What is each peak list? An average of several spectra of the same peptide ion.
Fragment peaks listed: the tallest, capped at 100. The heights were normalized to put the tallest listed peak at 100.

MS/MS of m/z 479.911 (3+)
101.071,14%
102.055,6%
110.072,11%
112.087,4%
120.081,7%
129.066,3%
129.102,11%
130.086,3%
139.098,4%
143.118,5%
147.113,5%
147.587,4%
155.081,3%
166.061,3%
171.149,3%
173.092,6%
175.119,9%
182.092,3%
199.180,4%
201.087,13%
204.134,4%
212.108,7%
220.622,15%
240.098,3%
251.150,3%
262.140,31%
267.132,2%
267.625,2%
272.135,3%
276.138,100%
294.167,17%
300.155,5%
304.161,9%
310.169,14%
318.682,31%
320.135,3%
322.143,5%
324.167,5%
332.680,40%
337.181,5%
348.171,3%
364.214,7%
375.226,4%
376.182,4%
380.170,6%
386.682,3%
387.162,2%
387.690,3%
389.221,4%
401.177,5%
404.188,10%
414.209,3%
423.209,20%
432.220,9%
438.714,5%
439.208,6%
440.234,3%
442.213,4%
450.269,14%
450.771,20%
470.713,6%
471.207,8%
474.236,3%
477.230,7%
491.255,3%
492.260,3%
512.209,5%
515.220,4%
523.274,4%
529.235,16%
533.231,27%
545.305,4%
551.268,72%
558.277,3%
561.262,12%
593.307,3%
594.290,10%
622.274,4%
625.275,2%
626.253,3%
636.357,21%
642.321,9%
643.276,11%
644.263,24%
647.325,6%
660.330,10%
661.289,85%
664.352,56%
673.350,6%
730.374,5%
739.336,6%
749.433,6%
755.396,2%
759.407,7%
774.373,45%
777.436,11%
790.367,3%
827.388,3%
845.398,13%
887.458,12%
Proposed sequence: RHEQLLQERN(deam)GG
Estimated probability: 0.99
Also possible: none in contention
Modifications: deamidation on N10
Explained intensity: 61%
Cleavages seen: 7 of 11
Protein match: Glycerol-3-phosphate transporter (glpT, P08194)
Species: Escherichia coli
Order not fixed by the main ion series: R1-H2, R9-G12
Assignments:
101.07	imm. Q
102.06	imm. E
110.07	imm. H
112.09	imm. R-17
147.59	b2^2
212.11	b3^2
267.13	b4-18^2
267.63	b4-17^2
272.14	internal-RN(deam)
276.14	b4^2
294.17	b2
322.14	y6-18^2
324.17	b5-17^2
332.68	b5^2
387.16	y4-17
387.69	y7^2
389.22	b6^2
401.18	internal-ERN(deam)
404.19	y4
414.21	internal-QER
423.21	b3
474.24	parent-17^3
515.22	y5-18
523.27	a4
529.24	internal-QERN(deam)
533.23	y5
551.27	b4
636.36	a5
643.28	y6-18
644.26	y6-17
647.33	b5-17
661.29	y6
664.35	b5
749.43	a6
774.37	y7
777.44	b6
887.46	y8

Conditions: This sample is of Escherichia coli origin. Fragmentation method: HCD.